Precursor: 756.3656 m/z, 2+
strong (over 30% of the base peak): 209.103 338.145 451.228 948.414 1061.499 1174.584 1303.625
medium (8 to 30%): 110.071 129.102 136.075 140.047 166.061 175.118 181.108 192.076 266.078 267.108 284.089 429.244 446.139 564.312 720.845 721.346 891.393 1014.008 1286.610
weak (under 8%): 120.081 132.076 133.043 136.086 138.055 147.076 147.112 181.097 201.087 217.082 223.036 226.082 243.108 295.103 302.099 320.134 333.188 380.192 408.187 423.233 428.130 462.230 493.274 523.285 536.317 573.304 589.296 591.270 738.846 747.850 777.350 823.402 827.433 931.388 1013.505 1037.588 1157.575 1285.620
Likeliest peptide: AHELLGNWEESAR - 99%
Modifications: none; Monoisotopic mass: 1510.7165 Da; Error: +0.1 ppm; Explained intensity: 69%; Source protein: Hsc70-interacting protein-like isoform X1 (LOC116288312, A0A6P8H644); Position in protein: 201-213; Residues the ladder does not order: S11-A12
Peak assignments:
y1	175.118
y3	333.188
y4	462.230
y5	591.270
y6	777.350
y7	891.393
y8	948.414
y9	1061.499
y10	1174.584
y11	1303.625
y12^2+	720.845
b2	209.103
b3	338.145
b4	451.228
b5	564.312
y8-NH3	931.388
y11-H2O	1285.620
b3-H2O	320.134
a2	181.108
a4	423.233
a5	536.317
p-NH3^2+	747.850
int ES	217.082
int HE	267.108
int HEL	380.192
int HELL	493.274
imm. H	110.071
y12^2+ isotope	721.346

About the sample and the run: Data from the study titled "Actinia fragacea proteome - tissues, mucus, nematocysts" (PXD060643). The material is from Actinia fragacea. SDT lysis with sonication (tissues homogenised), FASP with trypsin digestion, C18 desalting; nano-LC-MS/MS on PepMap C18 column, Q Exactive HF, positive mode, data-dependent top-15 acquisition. Sample conditions: extract: SDT buffer protein extract, trypsin digest. Digestion: trypsin. Which instrument? Q Exactive HF.